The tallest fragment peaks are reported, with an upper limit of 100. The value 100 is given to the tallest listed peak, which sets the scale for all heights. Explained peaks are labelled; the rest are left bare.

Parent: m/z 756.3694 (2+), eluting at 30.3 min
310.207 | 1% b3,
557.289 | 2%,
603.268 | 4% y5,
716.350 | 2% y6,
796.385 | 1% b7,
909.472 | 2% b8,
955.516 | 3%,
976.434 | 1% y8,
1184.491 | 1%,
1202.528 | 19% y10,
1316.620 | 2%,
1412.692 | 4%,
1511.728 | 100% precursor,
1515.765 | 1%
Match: VPIPEEMIPEDSR 90%
Mods: none
Formula: C65H106N16O23S
Theoretical neutral mass: 1510.7337 Da
Precursor error: -6.3 ppm
Backbone bonds with an ion: 4 of 12
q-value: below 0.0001
Source protein: GTP cyclohydrolase II (PDIGIT_LOCUS6365, A0A9W4UE33)
Position in protein: 470-482

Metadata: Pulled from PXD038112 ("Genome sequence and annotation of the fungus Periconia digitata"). Derived from Periconia digitata. Conditions of this sample: strain: Y3 (CNCM I-4278); material: mycelium. The digesting enzyme was trypsin. Spectra from timsTOF Pro.